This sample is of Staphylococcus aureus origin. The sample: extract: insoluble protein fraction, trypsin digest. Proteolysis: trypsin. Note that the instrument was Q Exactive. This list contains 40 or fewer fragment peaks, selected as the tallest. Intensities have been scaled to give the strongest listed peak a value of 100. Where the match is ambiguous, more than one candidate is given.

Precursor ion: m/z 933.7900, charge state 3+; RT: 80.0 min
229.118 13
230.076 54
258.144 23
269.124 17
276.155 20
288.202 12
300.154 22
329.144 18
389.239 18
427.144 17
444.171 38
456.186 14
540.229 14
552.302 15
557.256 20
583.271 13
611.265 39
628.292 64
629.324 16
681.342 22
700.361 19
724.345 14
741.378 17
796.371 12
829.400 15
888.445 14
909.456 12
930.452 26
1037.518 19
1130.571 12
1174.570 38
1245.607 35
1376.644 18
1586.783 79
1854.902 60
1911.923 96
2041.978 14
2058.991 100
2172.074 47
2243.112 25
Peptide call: DNVDLAIFGPGNPLMAHQIDEYIEK, probability 98%
Modified residues: none | Theoretical neutral mass: 2798.3585 Da | Precursor error: -3.7 ppm | Intensity explained: 89% | Cleavages seen: 19 of 24 | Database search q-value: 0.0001 | Protein: Probable succinyl-diaminopimelate desuccinylase (dapE, Q99SN6) | Organism: Staphylococcus aureus
Peaks accounted for: [(229.118, "internal DL"), (230.076, "b2"), (258.144, "y2-H2O"), (269.124, "internal PGN"), (276.155, "y2"), (300.154, "internal DLA"), (329.144, "b3"), (389.239, "y3"), (427.144, "b4-NH3"), (444.171, "b4"), (540.229, "b5-NH3"), (552.302, "y4"), (557.256, "b5"), (611.265, "b6-NH3"), (628.292, "b6"), (681.342, "y5"), (724.345, "b7-NH3"), (741.378, "b7"), (796.371, "y6"), (888.445, "b8"), (909.456, "y7"), (1037.518, "y8"), (1174.570, "y9"), (1245.607, "y10"), (1376.644, "y11"), (1586.783, "y13"), (1854.902, "y16"), (1911.923, "y17"), (2041.978, "y18-NH3"), (2058.991, "y18"), (2172.074, "y19"), (2243.112, "y20")]